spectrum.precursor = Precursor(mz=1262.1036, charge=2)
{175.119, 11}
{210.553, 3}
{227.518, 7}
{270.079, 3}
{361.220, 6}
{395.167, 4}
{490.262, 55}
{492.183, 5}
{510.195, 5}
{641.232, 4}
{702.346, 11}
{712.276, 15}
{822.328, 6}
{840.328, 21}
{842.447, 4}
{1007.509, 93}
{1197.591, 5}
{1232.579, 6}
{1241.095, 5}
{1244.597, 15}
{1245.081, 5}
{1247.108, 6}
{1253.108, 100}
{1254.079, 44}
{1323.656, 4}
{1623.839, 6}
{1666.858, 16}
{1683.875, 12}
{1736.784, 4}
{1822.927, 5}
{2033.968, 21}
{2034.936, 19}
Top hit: EQHDMAQPVFSPAVQRPDEVSR
Confidence in the match: highly likely
Elemental formula: C107H167N33O36S
Precursor error: -1.8 ppm
Cleavages seen: 10 of 21
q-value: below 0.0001
From protein: Uncharacterized protein (MXAN_6116, Q1CZC2)
Species: Myxococcus xanthus
Precursor neutral mass: 2522.193 Da
Residues whose order the peaks leave open: Q2-H3, P8-R16, P17-D18, V20-S21
Identified fragments:
y(1): 175.119
y(3): 361.220
y(4): 490.262
y(6): 702.346
y(15): 1683.875
y(15)++: 842.447
y(18)++: 1007.509
y(21)++: 1197.591
b(3): 395.167
b(4): 510.195
b(5): 641.232
b(6): 712.276
b(7): 840.328
b(18): 2033.968
y(12)-NH3: 1323.656
y(15)-NH3: 1666.858
b(4)-H2O: 492.183
b(7)-H2O: 822.328
precursor-H2O++: 1253.108

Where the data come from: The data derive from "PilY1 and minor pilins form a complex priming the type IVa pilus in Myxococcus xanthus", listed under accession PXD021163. Organism(s): Myxococcus xanthus DK 1622. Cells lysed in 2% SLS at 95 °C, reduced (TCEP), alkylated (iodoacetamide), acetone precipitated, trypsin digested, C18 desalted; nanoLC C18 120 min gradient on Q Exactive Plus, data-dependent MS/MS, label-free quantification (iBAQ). The sample: strain: DK1622 derivative. Peptides were produced with trypsin as the protease.